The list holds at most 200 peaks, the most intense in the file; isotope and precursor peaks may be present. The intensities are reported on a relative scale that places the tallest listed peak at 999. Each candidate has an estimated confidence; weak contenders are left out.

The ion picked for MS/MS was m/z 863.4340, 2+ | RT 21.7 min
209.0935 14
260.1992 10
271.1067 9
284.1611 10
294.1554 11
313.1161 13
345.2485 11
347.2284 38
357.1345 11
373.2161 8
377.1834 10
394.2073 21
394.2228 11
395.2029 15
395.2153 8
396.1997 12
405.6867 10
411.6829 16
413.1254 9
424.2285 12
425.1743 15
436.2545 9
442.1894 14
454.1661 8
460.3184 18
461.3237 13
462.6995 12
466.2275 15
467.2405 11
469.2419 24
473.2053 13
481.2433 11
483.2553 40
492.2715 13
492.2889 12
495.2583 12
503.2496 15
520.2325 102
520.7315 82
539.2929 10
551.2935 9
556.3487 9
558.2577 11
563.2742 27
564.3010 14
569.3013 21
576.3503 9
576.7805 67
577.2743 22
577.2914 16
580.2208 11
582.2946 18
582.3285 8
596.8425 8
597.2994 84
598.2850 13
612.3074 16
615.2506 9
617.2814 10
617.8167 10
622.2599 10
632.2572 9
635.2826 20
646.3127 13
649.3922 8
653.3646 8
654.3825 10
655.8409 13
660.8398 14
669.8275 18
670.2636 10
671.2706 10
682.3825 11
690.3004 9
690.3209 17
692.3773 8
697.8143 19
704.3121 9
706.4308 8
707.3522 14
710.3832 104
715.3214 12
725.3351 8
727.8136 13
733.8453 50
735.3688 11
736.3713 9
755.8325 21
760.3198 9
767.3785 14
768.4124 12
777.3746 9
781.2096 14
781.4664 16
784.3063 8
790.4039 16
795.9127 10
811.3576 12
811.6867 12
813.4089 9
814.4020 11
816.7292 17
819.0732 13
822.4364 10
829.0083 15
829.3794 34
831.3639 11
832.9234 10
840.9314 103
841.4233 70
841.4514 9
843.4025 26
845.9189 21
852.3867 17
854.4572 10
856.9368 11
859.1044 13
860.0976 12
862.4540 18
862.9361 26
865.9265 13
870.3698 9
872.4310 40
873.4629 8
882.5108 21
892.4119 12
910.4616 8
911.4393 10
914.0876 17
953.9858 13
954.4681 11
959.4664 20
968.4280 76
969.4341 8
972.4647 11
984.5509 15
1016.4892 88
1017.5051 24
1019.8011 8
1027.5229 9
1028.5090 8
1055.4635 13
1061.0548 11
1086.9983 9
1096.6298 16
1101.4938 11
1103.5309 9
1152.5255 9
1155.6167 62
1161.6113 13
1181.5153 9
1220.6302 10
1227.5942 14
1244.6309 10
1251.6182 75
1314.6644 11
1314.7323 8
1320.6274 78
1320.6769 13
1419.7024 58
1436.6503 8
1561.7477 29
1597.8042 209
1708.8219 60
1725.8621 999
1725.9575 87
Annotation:
| m/z | ion |
|---|---|
| 260.1992 | y2+ |
| 284.1611 | internal-PSV |
| 347.2284 | y3+ |
| 394.2073 | b4-H2O+ |
| 395.2029 | internal-IGSH |
| 413.1254 | internal-HC(cam)D |
| 460.3184 | y4+ |
| 469.2419 | internal-PSVAN |
| 483.2553 | b5+ |
| 569.3013 | a6+ |
| 582.3285 | internal-PSVANI |
| 597.2994 | b6+ |
| 690.3209 | b13++ |
| 692.3773 | b7-H2O+ |
| 707.3522 | y13++ |
| 710.3832 | b7+ |
| 725.3351 | b14-NH3++ |
| 733.8453 | b14++ |
| 735.3688 | y6+ |
| 736.3713 | y6+ isotope |
| 790.4039 | y15-H2O++ |
| 872.4310 | y7+ |
| 959.4664 | y8+ |
| 1016.4892 | y9+ |
| 1314.6644 | y12+ |
| 1561.7477 | b15-H2O+ |
| 1597.8042 | y15+ |
| 1725.8621 | p+ |
Top hit: (cam)-APSVANIGSHC(cam)DLSLK, probability 90%
Elemental formula: C72H120N22O25S
Error: +1.1 ppm
Matched intensity: 44%
Bond coverage: 12 of 15
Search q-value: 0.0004
From protein: Filamin-A (Flna, Q8BTM8)
Organism: Mus musculus
Measured neutral mass: 1724.853 Da

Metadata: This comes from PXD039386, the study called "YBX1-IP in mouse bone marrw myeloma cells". The biological source of the sample is Mus musculus. Conditions of this sample: material: bone marrow myeloma cells; treatment: immunoprecipitation with anti-YBX1 antibody; extract: YBX1 immunoprecipitate, in-gel trypsin digest. Cleavage enzyme: trypsin. Run on Q Exactive HF, fragmented with CID.